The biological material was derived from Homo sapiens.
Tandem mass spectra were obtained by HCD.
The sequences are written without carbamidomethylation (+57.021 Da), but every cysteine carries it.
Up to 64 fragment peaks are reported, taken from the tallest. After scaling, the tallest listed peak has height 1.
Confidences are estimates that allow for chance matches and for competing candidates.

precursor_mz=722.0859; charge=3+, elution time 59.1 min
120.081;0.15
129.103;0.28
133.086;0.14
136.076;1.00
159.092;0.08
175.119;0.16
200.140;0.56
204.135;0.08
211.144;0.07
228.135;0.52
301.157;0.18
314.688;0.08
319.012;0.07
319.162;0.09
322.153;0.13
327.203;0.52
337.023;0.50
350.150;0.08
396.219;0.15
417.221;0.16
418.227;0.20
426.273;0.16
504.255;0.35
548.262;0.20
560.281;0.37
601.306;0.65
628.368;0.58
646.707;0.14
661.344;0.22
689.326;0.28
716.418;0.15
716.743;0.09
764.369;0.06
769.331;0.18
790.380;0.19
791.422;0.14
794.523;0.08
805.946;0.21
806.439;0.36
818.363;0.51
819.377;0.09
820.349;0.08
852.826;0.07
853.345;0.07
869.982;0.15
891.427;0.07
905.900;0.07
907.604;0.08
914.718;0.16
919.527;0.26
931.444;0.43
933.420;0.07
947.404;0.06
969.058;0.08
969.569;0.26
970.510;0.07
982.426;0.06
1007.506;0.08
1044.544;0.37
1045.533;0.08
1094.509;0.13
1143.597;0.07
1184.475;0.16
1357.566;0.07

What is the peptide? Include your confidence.
1) NLVVKPLEKVLLEEGEAQR (99%)

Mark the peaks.
200.14 -> a2 | 228.14 -> b2 | 327.20 -> b3 | 818.36 -> y7 | 931.44 -> y8 | 560.28 -> y5 | 1044.54 -> y9 | 689.33 -> y6 | 919.53 -> y16++ | 805.95 -> y14++ | 426.27 -> b4 | 175.12 -> y1 | 869.98 -> y15++ | 716.42 -> p-NH3+++ | 969.06 -> y17++ | 1143.60 -> y10

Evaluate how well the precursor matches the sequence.
The theoretical m/z is 722.0827, which gives an error of +4.4 ppm.

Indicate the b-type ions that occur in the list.
b2, b3 and b4.

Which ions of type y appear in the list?
y1, y5, y6, y7, y8, y9, y10, y14, y15, y16 and y17.